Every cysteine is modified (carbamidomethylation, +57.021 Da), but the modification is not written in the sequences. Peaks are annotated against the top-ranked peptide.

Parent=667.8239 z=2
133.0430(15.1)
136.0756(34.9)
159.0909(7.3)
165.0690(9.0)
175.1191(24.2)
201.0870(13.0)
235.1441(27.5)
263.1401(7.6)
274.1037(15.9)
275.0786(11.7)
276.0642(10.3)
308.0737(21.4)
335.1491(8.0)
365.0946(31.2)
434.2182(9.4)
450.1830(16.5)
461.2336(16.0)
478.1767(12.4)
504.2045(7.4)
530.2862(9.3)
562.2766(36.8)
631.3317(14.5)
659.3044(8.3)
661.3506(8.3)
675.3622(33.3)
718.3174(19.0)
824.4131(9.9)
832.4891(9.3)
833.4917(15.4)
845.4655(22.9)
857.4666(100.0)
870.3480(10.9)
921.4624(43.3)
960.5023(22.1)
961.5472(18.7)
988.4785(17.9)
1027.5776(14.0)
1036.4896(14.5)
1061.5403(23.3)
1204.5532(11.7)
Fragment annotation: 175.1191: y1, 335.1491: y2, 434.2182: y3, 661.3506: y5, 857.4666: y7, 1027.5776: y9, 308.0737: b2, 365.0946: b3, 478.1767: b4, 450.1830: a4, 659.3044: p-17^2, 133.0430: C(cam) immonium
Proposed peptides:
  M[Oxidation]CGLPVQVVCR - secure, 99%
Chemical formula: C54H95N17O16S3
Explained intensity: 35%
Probable co-eluting peptide: VYCDMESEGGGWTAFHR (3+, m/z 667.95): 263.1401: b2, 530.2862: y4, 631.3317: y5, 988.4785: y9, 1204.5532: y11

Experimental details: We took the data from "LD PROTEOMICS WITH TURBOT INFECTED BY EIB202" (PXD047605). organism=Scophthalmus maximus. Experimental condition: material: liver lipid droplets; time: 48 hours post-injection; treatment: PBS injection (control). The proteins had been digested by trypsin. Instrument: Q Exactive HF; fragmentation: HCD.